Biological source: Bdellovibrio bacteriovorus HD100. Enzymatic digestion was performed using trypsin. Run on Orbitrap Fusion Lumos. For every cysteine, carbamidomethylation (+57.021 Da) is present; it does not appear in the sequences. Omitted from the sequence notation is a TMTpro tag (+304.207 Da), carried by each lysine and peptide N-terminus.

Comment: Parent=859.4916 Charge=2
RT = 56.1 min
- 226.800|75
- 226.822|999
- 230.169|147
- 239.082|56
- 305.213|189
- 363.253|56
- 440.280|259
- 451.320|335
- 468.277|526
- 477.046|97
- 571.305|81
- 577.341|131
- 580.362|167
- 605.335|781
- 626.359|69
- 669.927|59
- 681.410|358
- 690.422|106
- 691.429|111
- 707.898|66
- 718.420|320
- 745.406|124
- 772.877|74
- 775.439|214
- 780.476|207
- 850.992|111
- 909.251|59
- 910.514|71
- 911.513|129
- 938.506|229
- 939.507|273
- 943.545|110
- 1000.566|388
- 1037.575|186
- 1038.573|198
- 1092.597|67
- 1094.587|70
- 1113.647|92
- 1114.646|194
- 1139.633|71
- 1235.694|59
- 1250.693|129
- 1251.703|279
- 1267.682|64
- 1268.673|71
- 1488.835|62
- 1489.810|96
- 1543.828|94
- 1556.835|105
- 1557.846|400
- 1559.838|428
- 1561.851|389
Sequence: YHLGYVTEK
Est. probability: 0.99
Mods: only the fixed ones | Theoretical neutral mass: 1716.9696 Da | Precursor mass error: -0.6 ppm | Explained intensity: 51% | Bond coverage: 8 of 8 | Protein: oxoglutarate dehydrogenase (succinyl-transferring) (sucA, Q6MJP2) | Species: Bdellovibrio bacteriovorus
Fragment ions: y_1 at 451.320, y_2 at 580.362, y_3 at 681.410, y_4 at 780.476, y_5 at 943.545, y_6 at 1000.566, y_7 at 1113.647, b_1 at 468.277, b_2 at 605.335, b_3 at 718.420, b_4 at 775.439, b_5 at 938.506, b_6 at 1037.575, a_1 at 440.280, a_2 at 577.341, a_3 at 690.422, a_5 at 910.514, tag ion at 305.213, b_5+i at 939.507, b_6+i at 1038.573